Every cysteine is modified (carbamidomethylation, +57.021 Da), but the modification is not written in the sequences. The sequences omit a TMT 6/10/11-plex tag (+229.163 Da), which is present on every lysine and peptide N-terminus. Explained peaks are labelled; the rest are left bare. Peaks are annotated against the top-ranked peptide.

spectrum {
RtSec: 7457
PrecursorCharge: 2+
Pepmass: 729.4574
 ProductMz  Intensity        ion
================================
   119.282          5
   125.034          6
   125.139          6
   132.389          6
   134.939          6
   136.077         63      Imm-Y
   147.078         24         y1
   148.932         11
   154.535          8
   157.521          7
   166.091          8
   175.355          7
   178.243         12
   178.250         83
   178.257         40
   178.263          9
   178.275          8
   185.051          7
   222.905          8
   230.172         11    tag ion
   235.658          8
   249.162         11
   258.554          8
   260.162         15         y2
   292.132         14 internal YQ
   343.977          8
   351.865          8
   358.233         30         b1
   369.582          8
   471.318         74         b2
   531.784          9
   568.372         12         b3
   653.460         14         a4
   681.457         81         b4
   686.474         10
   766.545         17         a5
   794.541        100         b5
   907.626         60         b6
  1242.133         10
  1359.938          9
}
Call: QLPLLLYQIQ (99%)
Modifications: only the fixed ones
Chemical formula: C67[13C]4H117N14[15N]O17
Precursor error: +10.0 ppm
Protein: Proline--tRNA ligase (proS, B8FR28)
Protein's organism: Desulfitobacterium hafniense
Observed mass: 1456.900 Da
Peptide ends: one end was not made by the enzyme

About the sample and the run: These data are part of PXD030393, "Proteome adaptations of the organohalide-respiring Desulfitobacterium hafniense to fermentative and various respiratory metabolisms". Sample species: Desulfitobacterium hafniense DCB-2. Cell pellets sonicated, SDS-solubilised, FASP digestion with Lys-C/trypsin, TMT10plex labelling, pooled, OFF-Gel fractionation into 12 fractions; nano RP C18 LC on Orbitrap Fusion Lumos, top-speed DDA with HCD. Experimental condition: strain: DCB-2; material: cells; extract: OFF-Gel peptide fraction; fraction: 06. The protease here was trypsin. Fragment spectra were generated by HCD and measured on Orbitrap Fusion Lumos.